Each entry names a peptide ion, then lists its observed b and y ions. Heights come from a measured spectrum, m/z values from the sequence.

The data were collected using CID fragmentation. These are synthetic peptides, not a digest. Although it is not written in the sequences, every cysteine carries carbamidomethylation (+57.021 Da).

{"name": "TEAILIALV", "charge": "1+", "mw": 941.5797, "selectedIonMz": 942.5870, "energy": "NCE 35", "mz_array": [302.135, 302.207, 415.219, 415.292, 528.303, 528.376, 641.387, 641.460, 712.424, 712.497, 825.508, 841.539], "intensity_array": [87, 87, 271, 271, 968, 968, 1987, 1987, 7725, 7725, 10000, 5], "ann": ["b3", "y3", "b4", "y4", "b5", "y5", "b6", "y6", "b7", "y7", "b8", "y8"]}

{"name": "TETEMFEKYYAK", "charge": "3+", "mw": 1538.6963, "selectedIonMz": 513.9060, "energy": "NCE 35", "mz_array": [147.113, 191.110, 218.150, 231.098, 272.642, 332.145, 336.689, 381.213, 401.211, 461.188, 474.745, 540.265, 544.277, 580.252, 592.228, 604.786, 655.310, 661.784, 672.372, 697.303, 719.832, 801.414, 868.339, 948.483, 996.434, 1079.523, 1159.498], "intensity_array": [22, 3, 25, 1796, 25, 85, 114, 72, 101, 47, 160, 808, 181, 14, 38, 812, 10000, 15, 101, 111, 1057, 68, 17, 52, 14, 44, 16], "ann": ["y1", "y3++", "y2", "b2", "y4++", "b3", "y5++", "y3", "y6++", "b4", "y7++", "y8++", "y4", "b9++", "b5", "y9++", "y10++", "b10++", "y5", "b11++", "y11++", "y6", "b7", "y7", "b8", "y8", "b9"]}

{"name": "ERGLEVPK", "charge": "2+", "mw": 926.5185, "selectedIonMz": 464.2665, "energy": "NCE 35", "mz_array": [147.113, 228.632, 244.166, 286.151, 342.687, 343.172, 343.234, 391.214, 399.745, 472.277, 585.299, 585.361, 642.382, 684.367, 781.420, 798.483], "intensity_array": [313, 21, 4653, 192, 79, 1720, 1720, 337, 3960, 63, 3665, 3665, 399, 10000, 147, 56], "ann": ["y1", "b4++", "y2", "b2", "b6++", "b3", "y3", "b7++", "y7++", "y4", "b5", "y5", "y6", "b6", "b7", "y7"]}

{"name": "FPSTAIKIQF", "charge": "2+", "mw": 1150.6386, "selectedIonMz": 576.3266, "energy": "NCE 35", "mz_array": [166.086, 245.128, 294.145, 332.160, 360.226, 373.216, 407.229, 433.208, 454.266, 493.787, 502.792, 504.245, 535.324, 617.329, 648.408, 719.445, 745.424, 820.493, 858.508, 907.525, 986.567, 1004.578], "intensity_array": [262, 2206, 651, 759, 98, 183, 528, 627, 269, 2035, 10000, 1675, 2883, 2443, 4487, 3857, 684, 2389, 1475, 5522, 1206, 470], "ann": ["y1", "b2", "y2", "b3", "y6++", "b7++", "y3", "b4", "y8++", "b9++", "y9++", "b5", "y4", "b6", "y5", "y6", "b7", "y7", "b8", "y8", "b9", "y9"]}

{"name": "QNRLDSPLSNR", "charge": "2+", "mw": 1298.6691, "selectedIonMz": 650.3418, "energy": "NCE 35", "mz_array": [243.109, 289.162, 314.164, 337.185, 376.194, 399.210, 406.206, 451.241, 489.278, 506.265, 512.294, 529.291, 563.286, 586.313, 586.331, 627.321, 673.363, 714.353, 788.390, 811.406, 901.474, 924.490, 1011.522, 1057.575, 1125.565, 1171.618], "intensity_array": [69, 128, 25, 55, 238, 307, 150, 59, 178, 85, 231, 634, 241, 1606, 1606, 8599, 10000, 572, 650, 191, 833, 469, 253, 164, 654, 55], "ann": ["b2", "y2", "b5++", "y6++", "y3", "b3", "b7++", "y8++", "y4", "b9++", "b4", "y9++", "b10++", "y10++", "y5", "b5", "y6", "b6", "y7", "b7", "y8", "b8", "b9", "y9", "b10", "y10"]}

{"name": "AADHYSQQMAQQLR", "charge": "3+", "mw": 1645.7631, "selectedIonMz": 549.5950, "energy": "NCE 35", "mz_array": [175.119, 198.087, 208.634, 258.108, 272.664, 288.203, 308.182, 323.135, 373.703, 387.164, 416.262, 437.732, 451.194, 501.761, 516.714, 544.320, 545.277, 552.232, 558.231, 615.357, 616.262, 626.809, 645.263, 680.291, 695.338, 736.833, 746.398, 752.852, 773.321, 788.370, 874.456, 901.380, 1002.515, 1032.420, 1103.458], "intensity_array": [660, 60, 32, 76, 356, 1591, 887, 87, 972, 1118, 2654, 1705, 5391, 1372, 9463, 3621, 379, 113, 255, 10000, 5093, 136, 461, 3093, 53, 3118, 4243, 144, 1754, 132, 819, 2355, 57, 651, 294], "ann": ["y1", "b4++", "y3++", "b3", "y4++", "y2", "y5++", "b6++", "y6++", "b7++", "y3", "y7++", "b8++", "y8++", "b9++", "y4", "y9++", "b10++", "b5", "y5", "b11++", "y10++", "b6", "b12++", "y11++", "b13++", "y6", "y12++", "b7", "y13++", "y7", "b8", "y8", "b9", "b10"]}